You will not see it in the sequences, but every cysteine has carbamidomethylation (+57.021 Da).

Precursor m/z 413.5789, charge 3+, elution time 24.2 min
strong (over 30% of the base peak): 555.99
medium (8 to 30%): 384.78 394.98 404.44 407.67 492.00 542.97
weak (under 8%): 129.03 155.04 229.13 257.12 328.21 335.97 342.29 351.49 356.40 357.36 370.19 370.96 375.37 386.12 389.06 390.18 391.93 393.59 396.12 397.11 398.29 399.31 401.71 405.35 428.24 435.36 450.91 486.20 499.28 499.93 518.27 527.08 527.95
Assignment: GAGALERGVAPIK [0.99]
Modifications: none
Elemental formula: C54H95N17O16
Theoretical neutral mass: 1237.7143 Da
Precursor mass error: +0.5 ppm
Matched intensity: 61%
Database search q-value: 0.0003
Observed mass: 1237.715 Da
Order not shown by the fragments: G3-A4, R7-K13
Assigned peaks: 435.36 (y8²⁺); 492.00 (y9²⁺); 555.99 (y11²⁺); 394.98 (y12³⁺); 129.03 (b2); 257.12 (b4); 370.19 (b5); 499.28 (b6); 229.13 (a4); 407.67 (prec-H2O³⁺)

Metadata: Recorded for this sample: run type: standard; material: synthetic tryptic peptide pool. How were the spectra acquired? On Orbitrap Fusion ETD, using CID. Low-resolution MS/MS; allow 0.5 m/z on fragment masses. Sample: chemically synthesised peptides.